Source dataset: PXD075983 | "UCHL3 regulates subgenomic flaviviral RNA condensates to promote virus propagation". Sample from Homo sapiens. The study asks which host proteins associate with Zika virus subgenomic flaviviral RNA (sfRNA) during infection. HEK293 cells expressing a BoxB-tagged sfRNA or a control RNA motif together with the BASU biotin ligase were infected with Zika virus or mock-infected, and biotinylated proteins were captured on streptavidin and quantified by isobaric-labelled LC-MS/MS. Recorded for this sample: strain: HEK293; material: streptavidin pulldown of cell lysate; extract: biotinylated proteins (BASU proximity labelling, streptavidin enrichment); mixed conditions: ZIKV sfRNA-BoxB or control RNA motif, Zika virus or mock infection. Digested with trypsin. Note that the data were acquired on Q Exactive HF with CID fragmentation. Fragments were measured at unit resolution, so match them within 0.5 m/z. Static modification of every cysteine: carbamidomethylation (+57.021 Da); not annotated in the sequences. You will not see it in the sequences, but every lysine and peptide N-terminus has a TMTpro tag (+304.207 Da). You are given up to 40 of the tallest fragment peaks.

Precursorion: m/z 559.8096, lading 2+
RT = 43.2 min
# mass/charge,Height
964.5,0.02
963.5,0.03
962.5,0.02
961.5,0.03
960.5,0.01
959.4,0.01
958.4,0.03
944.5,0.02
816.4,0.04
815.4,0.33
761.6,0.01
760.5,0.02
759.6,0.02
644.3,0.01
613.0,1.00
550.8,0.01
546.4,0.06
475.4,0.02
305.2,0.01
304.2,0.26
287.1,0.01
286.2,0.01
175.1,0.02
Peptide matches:
  GIAPGDER [0.99]
Monoisotopic mass: 1117.6052 Da | Precursor error: -0.5 ppm | Matched intensity: 37% | Bonds covered: 4 of 7 | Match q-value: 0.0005 | Protein's organism: Homo sapiens | Order not fixed by the main ion series: G1-I2, P4-D6
Matched peaks: 175.1 -> y1, 304.2 -> y2, 475.4 -> b2, 546.4 -> b3, 815.4 -> b6, 816.4 -> b6 13C, 944.5 -> b7